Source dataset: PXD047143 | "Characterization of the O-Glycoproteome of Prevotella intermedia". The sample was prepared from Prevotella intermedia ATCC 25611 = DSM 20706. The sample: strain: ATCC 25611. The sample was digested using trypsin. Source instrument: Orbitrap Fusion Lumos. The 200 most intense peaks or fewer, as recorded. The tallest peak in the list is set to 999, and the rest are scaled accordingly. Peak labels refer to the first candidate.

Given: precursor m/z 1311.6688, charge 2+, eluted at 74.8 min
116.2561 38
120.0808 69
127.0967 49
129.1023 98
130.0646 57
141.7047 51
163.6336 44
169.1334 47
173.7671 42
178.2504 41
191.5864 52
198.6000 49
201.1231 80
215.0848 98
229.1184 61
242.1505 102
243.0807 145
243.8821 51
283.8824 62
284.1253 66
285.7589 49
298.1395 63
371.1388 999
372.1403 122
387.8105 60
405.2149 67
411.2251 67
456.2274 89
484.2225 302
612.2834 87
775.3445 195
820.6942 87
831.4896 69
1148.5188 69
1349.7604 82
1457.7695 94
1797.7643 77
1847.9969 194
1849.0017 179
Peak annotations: 120.0808 Imm-F, 129.1023 y1-H2O, 201.1231 internal-SI, 215.0848 a2, 229.1184 internal-ID, 242.1505 internal-QI, 243.0807 b2, 371.1388 b3, 372.1403 b3 isotope, 405.2149 internal-IQY, 456.2274 a4, 484.2225 b4, 612.2834 b5, 775.3445 b6, 1349.7604 y12, 1847.9969 y18, 1849.0017 y18 isotope
Sequence: C[Pyro-carbamidomethyl]VQIQYPTATGAGFNSIIDVLLMK [low, 40%] / another sequence or form [low, 60%]
Precursor neutral mass: 2621.323 Da